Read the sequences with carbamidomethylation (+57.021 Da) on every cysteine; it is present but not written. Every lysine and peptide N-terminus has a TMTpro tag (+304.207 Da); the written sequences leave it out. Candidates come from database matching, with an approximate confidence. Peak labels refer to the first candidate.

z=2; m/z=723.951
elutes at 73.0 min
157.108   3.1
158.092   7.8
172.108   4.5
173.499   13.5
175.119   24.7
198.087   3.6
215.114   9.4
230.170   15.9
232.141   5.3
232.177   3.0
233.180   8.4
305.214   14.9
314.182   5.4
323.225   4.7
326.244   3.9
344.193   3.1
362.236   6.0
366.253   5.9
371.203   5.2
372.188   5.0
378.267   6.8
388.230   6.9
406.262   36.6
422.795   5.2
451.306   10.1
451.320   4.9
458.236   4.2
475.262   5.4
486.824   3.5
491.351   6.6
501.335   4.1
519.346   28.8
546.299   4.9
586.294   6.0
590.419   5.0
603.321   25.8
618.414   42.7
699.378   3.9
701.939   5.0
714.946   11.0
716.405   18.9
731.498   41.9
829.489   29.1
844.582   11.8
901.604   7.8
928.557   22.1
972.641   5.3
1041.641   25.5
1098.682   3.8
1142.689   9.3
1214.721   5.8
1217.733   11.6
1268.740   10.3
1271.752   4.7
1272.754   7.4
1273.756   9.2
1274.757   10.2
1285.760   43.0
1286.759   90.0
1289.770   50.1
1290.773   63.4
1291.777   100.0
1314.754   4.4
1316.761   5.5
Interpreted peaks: 175.12 (y1), 232.14 (y2), 388.23 (y4), 475.26 (y5), 546.30 (y6), 603.32 (y7), 716.41 (y8), 829.49 (y9), 928.56 (y10), 1041.64 (y11), 406.26 (b1), 519.35 (b2), 618.41 (b3), 731.50 (b4), 844.58 (b5), 901.60 (b6), 972.64 (b7), 157.11 (y1-18), 158.09 (y1-17), 215.11 (y2-17), 314.18 (y3-17), 371.20 (y4-17), 458.24 (y5-17), 586.29 (y7-17), 699.38 (y8-17), 501.34 (b2-18), 1098.68 (b9-18), 378.27 (a1), 491.35 (a2), 590.42 (a3), 714.95 (precursor-18(2+)), 326.24 (int LVL), 305.21 (intact tag)
Likeliest peptide: TLVLIGASGVGR
Est. probability: 0.99
Close rivals: -
Modifications: only the fixed ones
Calculated mass: 1445.8891 Da
Cleavages seen: 10 of 11
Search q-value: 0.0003
Measured neutral mass: 1445.887 Da

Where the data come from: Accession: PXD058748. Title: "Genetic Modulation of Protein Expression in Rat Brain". Source organism: Rattus norvegicus. The sample: material: whole brain. Protease for the digest: trypsin. Data were collected with HCD fragmentation on Orbitrap Fusion.